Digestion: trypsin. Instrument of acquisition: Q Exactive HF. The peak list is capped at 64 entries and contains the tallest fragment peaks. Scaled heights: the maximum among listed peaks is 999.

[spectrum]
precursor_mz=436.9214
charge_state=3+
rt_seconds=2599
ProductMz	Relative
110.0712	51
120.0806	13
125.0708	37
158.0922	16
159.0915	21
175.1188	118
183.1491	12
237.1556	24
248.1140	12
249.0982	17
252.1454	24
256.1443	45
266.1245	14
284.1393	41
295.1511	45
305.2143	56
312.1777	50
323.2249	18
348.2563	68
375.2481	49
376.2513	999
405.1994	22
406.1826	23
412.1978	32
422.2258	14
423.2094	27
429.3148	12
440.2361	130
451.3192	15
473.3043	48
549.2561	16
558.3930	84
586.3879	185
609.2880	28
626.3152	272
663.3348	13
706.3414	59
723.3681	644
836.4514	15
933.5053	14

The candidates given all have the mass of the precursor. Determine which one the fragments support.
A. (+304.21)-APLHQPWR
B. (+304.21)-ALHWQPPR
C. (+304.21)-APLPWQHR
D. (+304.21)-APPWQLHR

C; (+304.21)-APLPWQHR.

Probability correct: 99%
Ion assignments: y1 (175.1188), y2 (312.1777), y3 (440.2361), y4 (626.3152), y5 (723.3681), y6 (836.4514), y7 (933.5053), b1 (376.2513), b2 (473.3043), b3 (586.3879), y1-NH3 (158.0922), y2-NH3 (295.1511), y3-H2O (422.2258), y3-NH3 (423.2094), y4-NH3 (609.2880), y5-NH3 (706.3414), a1 (348.2563), a3 (558.3930), PW-CO internal (256.1443), QH internal (266.1245), PW internal (284.1393), PWQ internal (412.1978), PWQH internal (549.2561), imm(H) (110.0712), imm(W) (159.0915), intact tag (305.2143)